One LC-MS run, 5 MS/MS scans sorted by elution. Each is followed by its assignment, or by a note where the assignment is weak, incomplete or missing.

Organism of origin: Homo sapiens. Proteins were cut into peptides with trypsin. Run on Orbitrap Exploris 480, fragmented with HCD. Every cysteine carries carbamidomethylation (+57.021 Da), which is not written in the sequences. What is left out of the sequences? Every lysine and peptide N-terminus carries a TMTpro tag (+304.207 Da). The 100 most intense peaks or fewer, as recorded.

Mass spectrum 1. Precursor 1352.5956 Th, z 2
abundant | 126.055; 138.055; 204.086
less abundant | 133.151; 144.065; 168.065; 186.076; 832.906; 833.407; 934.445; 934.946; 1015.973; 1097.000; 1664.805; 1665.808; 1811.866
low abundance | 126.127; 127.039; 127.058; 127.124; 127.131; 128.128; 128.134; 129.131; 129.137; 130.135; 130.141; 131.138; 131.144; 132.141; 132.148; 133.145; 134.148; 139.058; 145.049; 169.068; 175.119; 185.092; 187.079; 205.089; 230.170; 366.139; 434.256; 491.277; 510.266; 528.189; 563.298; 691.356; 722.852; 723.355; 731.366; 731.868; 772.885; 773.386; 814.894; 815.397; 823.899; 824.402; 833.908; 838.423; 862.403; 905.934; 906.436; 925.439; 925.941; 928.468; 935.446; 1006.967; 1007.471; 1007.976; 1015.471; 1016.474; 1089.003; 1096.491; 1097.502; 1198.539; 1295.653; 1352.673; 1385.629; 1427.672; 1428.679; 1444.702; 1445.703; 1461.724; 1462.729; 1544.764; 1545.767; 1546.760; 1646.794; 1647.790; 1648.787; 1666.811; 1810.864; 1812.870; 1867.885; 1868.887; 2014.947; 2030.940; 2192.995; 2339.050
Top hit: EEQFN[+1241.4545]STFR picked at isotope +1
Confidence: probable
Chemical formula: C106[13C]7H176N18[15N]2O55
Order taken from the database: S6-F8
Ions assigned:
126.127: reporter ion
127.124: reporter ion
127.131: reporter ion
128.128: reporter ion
128.134: reporter ion
129.131: reporter ion
129.137: reporter ion
130.135: reporter ion
130.141: reporter ion
131.138: reporter ion
131.144: reporter ion
132.141: reporter ion
132.148: reporter ion
133.145: reporter ion
133.151: reporter ion
134.148: reporter ion
138.055: HexNAc fragment
139.058: HexNAc fragment isotope
144.065: HexNAc fragment
168.065: HexNAc-2H2O
169.068: HexNAc-2H2O isotope
175.119: y1
186.076: HexNAc-H2O
187.079: HexNAc-H2O isotope
204.086: HexNAc
205.089: HexNAc isotope
366.139: HexHexNAc
434.256: b1
510.266: y4
563.298: b2
691.356: b3
731.366: Y0²⁺
731.868: Y0²⁺ isotope
832.906: Y1²⁺
833.407: Y1²⁺ isotope
833.908: Y1²⁺ 2nd isotope
838.423: b4
905.934: Y1+Fuc²⁺
906.436: Y1+Fuc²⁺ isotope
1015.471: Y3²⁺
1015.973: Y3²⁺ isotope
1016.474: Y3²⁺ 2nd isotope
1096.491: Y4²⁺
1097.000: Y4²⁺ isotope
1097.502: Y4²⁺ 2nd isotope
1461.724: Y0
1462.729: Y0 isotope
1664.805: Y1
1665.808: Y1 isotope
1666.811: Y1 2nd isotope
1810.864: Y1+Fuc
1811.866: Y1+Fuc isotope
1812.870: Y1+Fuc 2nd isotope
1867.885: Y2
1868.887: Y2 isotope

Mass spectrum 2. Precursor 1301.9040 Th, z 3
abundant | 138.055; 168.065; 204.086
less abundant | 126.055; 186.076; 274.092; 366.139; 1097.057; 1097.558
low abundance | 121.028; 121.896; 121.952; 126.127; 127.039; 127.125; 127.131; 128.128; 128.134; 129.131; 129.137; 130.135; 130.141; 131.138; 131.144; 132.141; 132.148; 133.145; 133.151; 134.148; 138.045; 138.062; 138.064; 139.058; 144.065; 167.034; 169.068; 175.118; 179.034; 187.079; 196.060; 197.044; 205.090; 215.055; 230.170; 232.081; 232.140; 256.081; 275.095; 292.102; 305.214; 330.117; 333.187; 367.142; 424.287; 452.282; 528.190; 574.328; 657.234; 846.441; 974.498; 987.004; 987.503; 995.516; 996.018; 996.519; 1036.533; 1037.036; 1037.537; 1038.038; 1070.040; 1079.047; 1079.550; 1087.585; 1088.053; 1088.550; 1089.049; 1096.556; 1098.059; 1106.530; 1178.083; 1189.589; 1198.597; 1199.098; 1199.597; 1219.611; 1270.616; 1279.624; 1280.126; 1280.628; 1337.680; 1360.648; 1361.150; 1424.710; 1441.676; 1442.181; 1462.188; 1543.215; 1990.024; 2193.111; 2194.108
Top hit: FN[+1913.6770]SSYLQGTNQITGR
Confidence: probable
Chemical formula: C153[13C]7H256N28[15N]2O81
Order taken from the database: N2-L6, G8-R15
Ions assigned:
126.127: reporter ion
127.125: reporter ion
127.131: reporter ion
128.128: reporter ion
128.134: reporter ion
129.131: reporter ion
129.137: reporter ion
130.135: reporter ion
130.141: reporter ion
131.138: reporter ion
131.144: reporter ion
132.141: reporter ion
132.148: reporter ion
133.145: reporter ion
133.151: reporter ion
134.148: reporter ion
138.055: HexNAc fragment
139.058: HexNAc fragment isotope
144.065: HexNAc fragment
168.065: HexNAc-2H2O
169.068: HexNAc-2H2O isotope
186.076: HexNAc-H2O
187.079: HexNAc-H2O isotope
204.086: HexNAc
205.090: HexNAc isotope
274.092: NeuAc-H2O
275.095: NeuAc-H2O isotope
292.102: NeuAc
305.214: intact tag
366.139: HexHexNAc
367.142: HexHexNAc isotope
452.282: b1
528.190: Hex2HexNAc
846.441: y8
974.498: y9
995.516: Y0²⁺
996.018: Y0²⁺ isotope
996.519: Y0²⁺ 2nd isotope
1097.057: Y1²⁺
1097.558: Y1²⁺ isotope
1098.059: Y1²⁺ 2nd isotope
1198.597: Y2²⁺
1199.098: Y2²⁺ isotope
1199.597: Y2²⁺ 2nd isotope
1279.624: Y3²⁺
1280.126: Y3²⁺ isotope
1280.628: Y3²⁺ 2nd isotope
1360.648: Y4²⁺
1361.150: Y4²⁺ isotope
2193.111: Y1
2194.108: Y1 isotope

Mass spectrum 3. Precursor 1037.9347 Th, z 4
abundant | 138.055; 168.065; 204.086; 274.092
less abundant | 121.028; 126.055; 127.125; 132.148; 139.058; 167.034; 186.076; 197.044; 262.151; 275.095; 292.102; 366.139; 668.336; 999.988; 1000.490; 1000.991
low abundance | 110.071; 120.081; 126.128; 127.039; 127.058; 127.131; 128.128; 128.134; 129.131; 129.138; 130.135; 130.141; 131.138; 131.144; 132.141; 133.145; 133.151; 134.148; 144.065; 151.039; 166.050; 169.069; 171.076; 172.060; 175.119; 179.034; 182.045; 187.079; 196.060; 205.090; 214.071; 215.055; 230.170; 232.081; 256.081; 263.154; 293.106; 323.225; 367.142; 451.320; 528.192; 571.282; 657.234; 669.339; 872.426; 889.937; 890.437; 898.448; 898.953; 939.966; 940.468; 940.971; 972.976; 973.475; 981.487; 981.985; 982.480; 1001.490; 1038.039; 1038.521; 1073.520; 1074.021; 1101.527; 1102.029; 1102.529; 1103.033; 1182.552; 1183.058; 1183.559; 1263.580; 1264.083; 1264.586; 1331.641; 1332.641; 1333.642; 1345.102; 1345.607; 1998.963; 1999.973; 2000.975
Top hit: FENQTGFPPPDSR, glycosylated (about 2353 Da of glycan, composition uncertain)
Confidence: probable
Ions assigned:
120.081: F immonium
126.128: reporter ion
127.125: reporter ion
127.131: reporter ion
128.128: reporter ion
128.134: reporter ion
129.131: reporter ion
129.138: reporter ion
130.135: reporter ion
130.141: reporter ion
131.138: reporter ion
131.144: reporter ion
132.141: reporter ion
132.148: reporter ion
133.145: reporter ion
133.151: reporter ion
134.148: reporter ion
138.055: HexNAc fragment
139.058: HexNAc fragment isotope
144.065: HexNAc fragment
168.065: HexNAc-2H2O
169.069: HexNAc-2H2O isotope
175.119: y1
186.076: HexNAc-H2O
187.079: HexNAc-H2O isotope
204.086: HexNAc
205.090: HexNAc isotope
262.151: y2
263.154: y2 isotope
366.139: HexHexNAc
367.142: HexHexNAc isotope
528.192: Hex2HexNAc
571.282: y5
668.336: y6
669.339: y6 isotope
872.426: y8
898.448: Y0²⁺
898.953: Y0²⁺ isotope
981.487: b6
999.988: Y1²⁺
1000.490: Y1²⁺ isotope
1000.991: Y1²⁺ 2nd isotope
1001.490: Y1²⁺ 3rd isotope
1101.527: y10
1182.552: Y3²⁺
1183.058: Y3²⁺ isotope
1183.559: Y3²⁺ 2nd isotope
1263.580: Y4²⁺
1264.083: Y4²⁺ isotope
1264.586: Y4²⁺ 2nd isotope
1998.963: Y1
1999.973: Y1 isotope
2000.975: Y1 2nd isotope

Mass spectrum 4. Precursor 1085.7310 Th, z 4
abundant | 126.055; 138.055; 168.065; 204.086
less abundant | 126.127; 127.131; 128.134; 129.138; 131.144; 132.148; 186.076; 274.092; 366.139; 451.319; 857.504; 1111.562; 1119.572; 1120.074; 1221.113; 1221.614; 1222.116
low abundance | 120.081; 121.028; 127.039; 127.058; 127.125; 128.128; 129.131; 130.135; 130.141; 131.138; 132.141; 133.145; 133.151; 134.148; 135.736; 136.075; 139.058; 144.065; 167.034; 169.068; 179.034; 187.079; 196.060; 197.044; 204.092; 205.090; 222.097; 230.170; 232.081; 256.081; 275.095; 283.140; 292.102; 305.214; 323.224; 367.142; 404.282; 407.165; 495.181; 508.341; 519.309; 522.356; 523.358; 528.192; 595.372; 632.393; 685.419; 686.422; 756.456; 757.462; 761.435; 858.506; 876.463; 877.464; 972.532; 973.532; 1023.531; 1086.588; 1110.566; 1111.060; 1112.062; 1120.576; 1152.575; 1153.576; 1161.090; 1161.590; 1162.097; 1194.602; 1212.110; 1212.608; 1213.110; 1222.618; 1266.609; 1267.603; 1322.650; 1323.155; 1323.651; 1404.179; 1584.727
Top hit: unknown

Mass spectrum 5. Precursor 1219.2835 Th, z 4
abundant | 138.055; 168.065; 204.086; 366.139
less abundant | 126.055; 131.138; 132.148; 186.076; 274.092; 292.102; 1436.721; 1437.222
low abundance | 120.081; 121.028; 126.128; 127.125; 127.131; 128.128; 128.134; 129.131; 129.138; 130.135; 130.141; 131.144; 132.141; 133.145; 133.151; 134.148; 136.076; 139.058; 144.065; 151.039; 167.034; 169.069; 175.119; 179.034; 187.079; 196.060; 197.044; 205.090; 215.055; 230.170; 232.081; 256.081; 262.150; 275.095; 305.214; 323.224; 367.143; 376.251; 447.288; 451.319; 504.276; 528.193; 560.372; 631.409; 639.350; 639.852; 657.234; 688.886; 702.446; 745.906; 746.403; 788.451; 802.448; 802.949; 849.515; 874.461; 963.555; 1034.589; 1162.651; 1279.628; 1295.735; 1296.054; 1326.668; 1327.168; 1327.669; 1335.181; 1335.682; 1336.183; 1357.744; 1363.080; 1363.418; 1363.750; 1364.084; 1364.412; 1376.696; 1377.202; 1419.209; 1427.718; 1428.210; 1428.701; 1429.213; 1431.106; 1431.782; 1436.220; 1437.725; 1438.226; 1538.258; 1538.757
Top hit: AALAAFNAQNN[+2204.7724]GSNFQLEEISR
Confidence: probable
Chemical formula: C193[13C]7H318N38[15N]2O99
Order taken from the database: G12-F15, L17-E18, E19-I20
Ions assigned:
120.081: F immonium
126.128: reporter ion
127.125: reporter ion
127.131: reporter ion
128.128: reporter ion
128.134: reporter ion
129.131: reporter ion
129.138: reporter ion
130.135: reporter ion
130.141: reporter ion
131.138: reporter ion
131.144: reporter ion
132.141: reporter ion
132.148: reporter ion
133.145: reporter ion
133.151: reporter ion
134.148: reporter ion
138.055: HexNAc fragment
139.058: HexNAc fragment isotope
144.065: HexNAc fragment
168.065: HexNAc-2H2O
169.069: HexNAc-2H2O isotope
175.119: y1
186.076: HexNAc-H2O
187.079: HexNAc-H2O isotope
204.086: HexNAc
205.090: HexNAc isotope
262.150: y2
274.092: NeuAc-H2O
275.095: NeuAc-H2O isotope
292.102: NeuAc
305.214: intact tag
366.139: HexHexNAc
367.143: HexHexNAc isotope
376.251: b1
447.288: b2
504.276: y4
528.193: Hex2HexNAc
560.372: b3
631.409: b4
657.234: HexHexNAcNeuAc
702.446: b5
746.403: y6
849.515: b6
874.461: y7
963.555: b7
1034.589: b8
1162.651: b9
1279.628: y11
1335.181: Y0²⁺
1335.682: Y0²⁺ isotope
1336.183: Y0²⁺ 2nd isotope
1436.721: Y1²⁺
1437.222: Y1²⁺ isotope
1437.725: Y1²⁺ 2nd isotope
1438.226: Y1²⁺ 3rd isotope
1538.258: Y2²⁺
1538.757: Y2²⁺ isotope